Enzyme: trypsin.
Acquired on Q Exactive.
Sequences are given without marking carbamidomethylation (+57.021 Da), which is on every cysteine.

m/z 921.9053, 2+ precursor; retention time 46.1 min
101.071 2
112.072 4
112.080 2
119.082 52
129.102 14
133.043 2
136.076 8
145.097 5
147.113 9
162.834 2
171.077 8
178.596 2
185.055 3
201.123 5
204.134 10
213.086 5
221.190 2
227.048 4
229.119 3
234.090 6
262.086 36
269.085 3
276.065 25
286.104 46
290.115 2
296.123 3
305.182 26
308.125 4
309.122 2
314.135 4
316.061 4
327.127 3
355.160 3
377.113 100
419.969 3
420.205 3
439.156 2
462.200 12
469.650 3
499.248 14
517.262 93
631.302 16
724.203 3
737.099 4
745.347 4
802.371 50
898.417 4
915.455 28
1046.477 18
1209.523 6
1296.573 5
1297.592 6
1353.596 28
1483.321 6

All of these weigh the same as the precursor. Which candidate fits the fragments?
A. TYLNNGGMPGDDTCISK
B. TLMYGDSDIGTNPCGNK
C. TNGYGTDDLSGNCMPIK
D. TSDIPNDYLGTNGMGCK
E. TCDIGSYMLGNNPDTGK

Pick E, TCDIGSYMLGNNPDTGK. The counts of b and y ions that match are 1 for A, 1 for B, 1 for C, 1 for D and 14 for E.

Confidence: 99%
Fragment matches:
- 129.102: y1-H2O
- 133.043: imm(C(cam))
- 136.076: imm(Y)
- 147.113: y1
- 201.123: int DI-CO
- 204.134: y2
- 213.086: int PD
- 229.119: int DI
- 234.090: a2
- 262.086: b2
- 276.065: int CD
- 290.115: int GSY-H2O
- 296.123: int PDT-H2O
- 305.182: y3
- 308.125: int GSY
- 314.135: int PDT
- 377.113: b3
- 420.205: y4
- 499.248: y5-H2O
- 517.262: y5
- 631.302: y6
- 745.347: y7
- 802.371: y8
- 898.417: y9-NH3
- 915.455: y9
- 1046.477: y10
- 1296.573: y12
- 1353.596: y13